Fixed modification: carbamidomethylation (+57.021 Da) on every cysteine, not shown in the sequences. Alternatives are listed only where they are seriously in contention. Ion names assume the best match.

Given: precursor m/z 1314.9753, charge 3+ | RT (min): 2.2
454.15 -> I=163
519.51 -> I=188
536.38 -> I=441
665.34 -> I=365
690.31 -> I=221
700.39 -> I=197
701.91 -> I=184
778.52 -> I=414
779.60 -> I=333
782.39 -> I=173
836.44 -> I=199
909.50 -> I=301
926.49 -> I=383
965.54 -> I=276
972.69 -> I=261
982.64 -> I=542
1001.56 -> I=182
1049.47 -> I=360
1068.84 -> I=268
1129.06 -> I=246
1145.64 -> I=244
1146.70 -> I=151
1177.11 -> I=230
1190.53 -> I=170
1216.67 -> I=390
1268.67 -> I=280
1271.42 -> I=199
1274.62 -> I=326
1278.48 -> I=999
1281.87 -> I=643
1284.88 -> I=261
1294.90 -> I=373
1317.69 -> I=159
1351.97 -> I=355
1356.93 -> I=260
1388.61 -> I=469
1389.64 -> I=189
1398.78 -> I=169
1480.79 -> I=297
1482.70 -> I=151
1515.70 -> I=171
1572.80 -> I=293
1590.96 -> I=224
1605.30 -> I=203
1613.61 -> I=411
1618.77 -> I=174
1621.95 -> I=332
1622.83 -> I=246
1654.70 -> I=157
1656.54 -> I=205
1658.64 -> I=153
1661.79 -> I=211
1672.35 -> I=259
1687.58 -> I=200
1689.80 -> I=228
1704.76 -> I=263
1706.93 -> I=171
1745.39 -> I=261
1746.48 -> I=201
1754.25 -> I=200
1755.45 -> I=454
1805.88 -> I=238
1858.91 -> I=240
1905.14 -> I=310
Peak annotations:
536.38,y(4)
665.34,y(5)
778.52,y(6)
982.64,y(8)
1145.64,y(9)
1274.62,y(10)
1388.61,y(11)
1618.77,y(13)
1689.80,y(14)
1177.11,y(20)²⁺
1480.79,y(26)²⁺
700.39,b(6)
926.49,b(8)
1590.96,b(15)
1905.14,b(18)
1278.48,b(24)²⁺
1572.80,b(15)-H2O
965.54,b(9)-H2O or y(8)-NH3
1704.76,b(16) or b(31)²⁺
1146.70,y(9)+i
1389.64,y(11)+i
Candidates: {"VCPIETPEGPNIGLINSLSVYAQ[+0.9840]TNEYGFLETPYR": 0.25, "VCPIETPEGPNIGLINSLSVYAQTN[+0.9840]EYGFLETPYR": 0.10}
The site of the modification is ambiguous.
Precursor neutral mass: 3941.904 Da

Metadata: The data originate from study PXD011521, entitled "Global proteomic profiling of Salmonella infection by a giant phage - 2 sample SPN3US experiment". Digestion: trypsin. The spectra were recorded on LTQ Orbitrap Velos. Fragment masses are of low resolution, good to about 0.5 m/z.